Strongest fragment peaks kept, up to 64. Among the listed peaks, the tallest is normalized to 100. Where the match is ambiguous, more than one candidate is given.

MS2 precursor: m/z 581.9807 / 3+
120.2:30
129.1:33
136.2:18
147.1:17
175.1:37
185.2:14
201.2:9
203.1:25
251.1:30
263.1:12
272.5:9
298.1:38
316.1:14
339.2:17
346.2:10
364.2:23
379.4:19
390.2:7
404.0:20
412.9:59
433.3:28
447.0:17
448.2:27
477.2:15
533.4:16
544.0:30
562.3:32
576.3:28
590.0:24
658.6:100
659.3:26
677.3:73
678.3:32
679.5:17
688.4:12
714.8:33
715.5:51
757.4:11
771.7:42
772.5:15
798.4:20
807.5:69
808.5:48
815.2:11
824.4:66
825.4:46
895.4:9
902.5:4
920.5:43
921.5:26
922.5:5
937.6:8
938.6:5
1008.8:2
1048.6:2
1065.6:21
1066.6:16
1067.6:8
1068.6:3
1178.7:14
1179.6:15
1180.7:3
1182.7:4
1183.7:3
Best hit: DSIIHIGAIFDESAKK, 99%
Modifications: none; Monoisotopic mass: 1742.9203 Da; Precursor error: -0.0 ppm; Share of listed intensity explained: 70%; Protein's organism: Mus musculus; Measured neutral mass: 1742.920 Da
Peak identities: y12++ = 658.6, y6 = 677.3, b8 = 807.5, y7 = 824.4, y7++ = 412.9, y7 isotope = 825.4, b9 = 920.5, y14++ = 771.7, b3-H2O = 298.1, a2 = 175.1, y13++ = 714.8, y1-H2O = 129.1, y6 isotope = 678.3, y5 = 562.3, imm(F) = 120.2, y15+++ = 544.0, p-H2O+++ = 576.3, y4 = 433.3, b9 isotope = 921.5, b2 = 203.1, y11++ = 590.0, y10 = 1065.6, y6++ = 339.2, y1 = 147.1, y10 isotope = 1066.6, y10++ = 533.4, y13+++ = 477.2, b3 = 316.1, y11 = 1178.7, y15++ = 815.2, y3 = 346.2, y8 = 937.6, y8 isotope = 938.6, b9-H2O = 902.5, b11 = 1182.7, b11 isotope = 1183.7

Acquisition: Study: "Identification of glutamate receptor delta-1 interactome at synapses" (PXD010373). The origin of the sample is Mus musculus. Proteolysis: trypsin. The instrument in this experiment was Orbitrap Fusion Lumos; ions were fragmented by HCD. MS2 resolution: low (0.5 m/z tolerance).